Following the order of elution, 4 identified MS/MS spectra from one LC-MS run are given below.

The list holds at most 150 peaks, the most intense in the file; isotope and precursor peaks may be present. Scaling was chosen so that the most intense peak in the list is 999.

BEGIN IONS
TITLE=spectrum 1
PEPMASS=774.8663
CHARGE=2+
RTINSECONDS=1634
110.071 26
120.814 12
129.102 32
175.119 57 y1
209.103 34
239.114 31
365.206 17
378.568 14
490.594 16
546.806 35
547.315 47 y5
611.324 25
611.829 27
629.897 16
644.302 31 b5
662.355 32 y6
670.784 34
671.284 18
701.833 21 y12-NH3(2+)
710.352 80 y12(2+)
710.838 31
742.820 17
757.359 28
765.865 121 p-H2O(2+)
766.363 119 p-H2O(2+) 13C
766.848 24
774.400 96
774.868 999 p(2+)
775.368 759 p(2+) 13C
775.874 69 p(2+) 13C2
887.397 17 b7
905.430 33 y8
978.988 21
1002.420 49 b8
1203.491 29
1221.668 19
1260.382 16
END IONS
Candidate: EKRDDQDDVSSVR
ID confidence: high
Runners-up: none close
Share of listed intensity explained: 80%; Organism: Homo sapiens

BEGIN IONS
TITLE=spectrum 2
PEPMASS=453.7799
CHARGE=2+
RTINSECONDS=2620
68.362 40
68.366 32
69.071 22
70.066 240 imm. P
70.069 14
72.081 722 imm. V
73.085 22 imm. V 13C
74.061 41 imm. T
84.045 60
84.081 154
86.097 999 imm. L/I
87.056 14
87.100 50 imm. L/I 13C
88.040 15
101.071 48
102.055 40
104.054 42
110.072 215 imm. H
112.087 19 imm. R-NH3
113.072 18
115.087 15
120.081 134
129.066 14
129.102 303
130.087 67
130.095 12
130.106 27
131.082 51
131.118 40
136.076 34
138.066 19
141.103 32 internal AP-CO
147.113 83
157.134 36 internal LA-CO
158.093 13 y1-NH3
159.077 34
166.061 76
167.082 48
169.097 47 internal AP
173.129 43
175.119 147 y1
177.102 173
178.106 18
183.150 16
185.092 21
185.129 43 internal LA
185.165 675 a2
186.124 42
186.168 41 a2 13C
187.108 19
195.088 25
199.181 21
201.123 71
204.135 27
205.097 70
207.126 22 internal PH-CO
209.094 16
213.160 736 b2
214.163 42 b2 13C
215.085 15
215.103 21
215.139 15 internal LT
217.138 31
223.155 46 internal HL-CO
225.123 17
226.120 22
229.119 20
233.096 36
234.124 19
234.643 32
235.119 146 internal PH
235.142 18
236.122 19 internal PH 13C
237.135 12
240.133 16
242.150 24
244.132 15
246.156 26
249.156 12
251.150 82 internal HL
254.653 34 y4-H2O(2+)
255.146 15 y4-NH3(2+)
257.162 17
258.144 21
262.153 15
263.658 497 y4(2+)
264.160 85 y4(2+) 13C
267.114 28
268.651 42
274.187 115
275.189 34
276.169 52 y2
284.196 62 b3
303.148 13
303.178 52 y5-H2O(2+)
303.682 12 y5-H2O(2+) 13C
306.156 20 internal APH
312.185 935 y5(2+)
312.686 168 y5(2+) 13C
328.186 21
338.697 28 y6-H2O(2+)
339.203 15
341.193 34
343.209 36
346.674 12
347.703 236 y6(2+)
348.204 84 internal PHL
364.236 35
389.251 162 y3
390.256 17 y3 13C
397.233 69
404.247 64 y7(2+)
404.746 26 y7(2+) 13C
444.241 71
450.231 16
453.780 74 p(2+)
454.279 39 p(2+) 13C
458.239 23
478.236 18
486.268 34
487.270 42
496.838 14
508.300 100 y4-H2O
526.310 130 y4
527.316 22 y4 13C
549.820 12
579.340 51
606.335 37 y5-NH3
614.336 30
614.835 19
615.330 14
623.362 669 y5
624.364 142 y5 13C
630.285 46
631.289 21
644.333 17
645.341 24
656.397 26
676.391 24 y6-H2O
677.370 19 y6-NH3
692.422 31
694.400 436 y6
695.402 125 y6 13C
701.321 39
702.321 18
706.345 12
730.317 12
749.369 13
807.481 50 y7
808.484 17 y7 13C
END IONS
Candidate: VLAPHLTR
ID confidence: very high
Runners-up: none close
Share of listed intensity explained: 72%; Organism: Homo sapiens

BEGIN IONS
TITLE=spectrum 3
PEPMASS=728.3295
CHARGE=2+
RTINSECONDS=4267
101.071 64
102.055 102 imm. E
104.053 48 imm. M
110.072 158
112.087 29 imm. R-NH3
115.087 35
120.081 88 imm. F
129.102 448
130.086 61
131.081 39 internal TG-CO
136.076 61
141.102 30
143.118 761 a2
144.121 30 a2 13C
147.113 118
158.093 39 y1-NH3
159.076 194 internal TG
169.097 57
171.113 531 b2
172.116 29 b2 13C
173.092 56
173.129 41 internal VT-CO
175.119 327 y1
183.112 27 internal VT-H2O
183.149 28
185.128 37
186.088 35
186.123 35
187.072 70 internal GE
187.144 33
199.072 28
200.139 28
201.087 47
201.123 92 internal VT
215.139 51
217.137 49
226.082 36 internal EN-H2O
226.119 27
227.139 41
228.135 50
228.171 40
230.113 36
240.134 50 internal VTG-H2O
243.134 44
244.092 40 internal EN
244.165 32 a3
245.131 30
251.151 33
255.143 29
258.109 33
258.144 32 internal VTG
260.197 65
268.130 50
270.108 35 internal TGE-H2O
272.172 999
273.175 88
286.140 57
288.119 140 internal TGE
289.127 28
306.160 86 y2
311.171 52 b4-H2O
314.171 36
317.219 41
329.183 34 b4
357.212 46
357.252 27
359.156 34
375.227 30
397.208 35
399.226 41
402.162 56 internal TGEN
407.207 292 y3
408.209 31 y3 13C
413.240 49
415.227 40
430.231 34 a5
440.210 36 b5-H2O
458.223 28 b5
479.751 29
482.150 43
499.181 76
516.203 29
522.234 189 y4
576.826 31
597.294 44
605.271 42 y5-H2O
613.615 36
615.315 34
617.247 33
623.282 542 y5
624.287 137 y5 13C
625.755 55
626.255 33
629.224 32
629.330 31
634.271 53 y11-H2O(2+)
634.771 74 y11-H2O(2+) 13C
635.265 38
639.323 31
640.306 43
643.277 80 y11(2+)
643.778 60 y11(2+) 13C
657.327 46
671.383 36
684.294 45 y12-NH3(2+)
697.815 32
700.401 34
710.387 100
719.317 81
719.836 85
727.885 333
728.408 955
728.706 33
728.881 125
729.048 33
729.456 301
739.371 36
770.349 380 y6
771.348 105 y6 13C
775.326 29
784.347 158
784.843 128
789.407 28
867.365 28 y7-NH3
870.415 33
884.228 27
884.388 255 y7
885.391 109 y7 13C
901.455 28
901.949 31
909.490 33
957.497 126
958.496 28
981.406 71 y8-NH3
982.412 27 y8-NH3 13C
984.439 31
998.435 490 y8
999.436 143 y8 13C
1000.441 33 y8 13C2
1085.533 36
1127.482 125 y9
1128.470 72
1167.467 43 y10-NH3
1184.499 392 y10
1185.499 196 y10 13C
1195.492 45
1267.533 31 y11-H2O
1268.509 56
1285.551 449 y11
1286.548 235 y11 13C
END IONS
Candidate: AVTGENNFTDTMR
ID confidence: very high
Runners-up: none close
Share of listed intensity explained: 52%; Organism: Homo sapiens

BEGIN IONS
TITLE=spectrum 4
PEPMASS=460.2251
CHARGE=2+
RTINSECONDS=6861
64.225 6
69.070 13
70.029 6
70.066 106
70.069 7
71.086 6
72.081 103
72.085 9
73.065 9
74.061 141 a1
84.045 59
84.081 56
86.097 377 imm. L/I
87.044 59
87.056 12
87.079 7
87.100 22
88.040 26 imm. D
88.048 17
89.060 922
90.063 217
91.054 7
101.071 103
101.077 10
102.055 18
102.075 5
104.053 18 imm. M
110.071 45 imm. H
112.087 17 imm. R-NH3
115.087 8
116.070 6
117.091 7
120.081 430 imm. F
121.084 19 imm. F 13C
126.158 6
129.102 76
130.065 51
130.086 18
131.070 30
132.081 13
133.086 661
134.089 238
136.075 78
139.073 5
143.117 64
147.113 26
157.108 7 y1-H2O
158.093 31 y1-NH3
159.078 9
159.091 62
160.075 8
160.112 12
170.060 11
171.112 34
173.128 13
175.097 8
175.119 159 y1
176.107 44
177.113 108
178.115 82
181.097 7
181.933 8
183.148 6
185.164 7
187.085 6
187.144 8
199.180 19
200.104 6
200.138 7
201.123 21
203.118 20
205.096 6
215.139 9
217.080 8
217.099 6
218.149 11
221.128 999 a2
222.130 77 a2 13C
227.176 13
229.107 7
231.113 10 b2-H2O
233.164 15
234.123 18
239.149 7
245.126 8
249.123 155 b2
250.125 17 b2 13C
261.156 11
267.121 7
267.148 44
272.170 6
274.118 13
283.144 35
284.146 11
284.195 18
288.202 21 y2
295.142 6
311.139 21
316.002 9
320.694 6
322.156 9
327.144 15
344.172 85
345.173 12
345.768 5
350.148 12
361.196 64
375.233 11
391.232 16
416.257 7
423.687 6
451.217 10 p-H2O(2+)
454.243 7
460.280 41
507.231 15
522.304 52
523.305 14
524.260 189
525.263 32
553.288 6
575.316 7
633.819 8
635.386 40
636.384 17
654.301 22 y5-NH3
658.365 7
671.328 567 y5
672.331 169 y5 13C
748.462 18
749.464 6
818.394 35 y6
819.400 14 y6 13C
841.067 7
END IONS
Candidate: TFMDHLR
ID confidence: high
Runners-up: none close
Share of listed intensity explained: 42%; Organism: Homo sapiens

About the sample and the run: Species listed for the study: Homo sapiens and Mus musculus. Peptides were generated by digestion with trypsin. The peptides were measured on Q Exactive.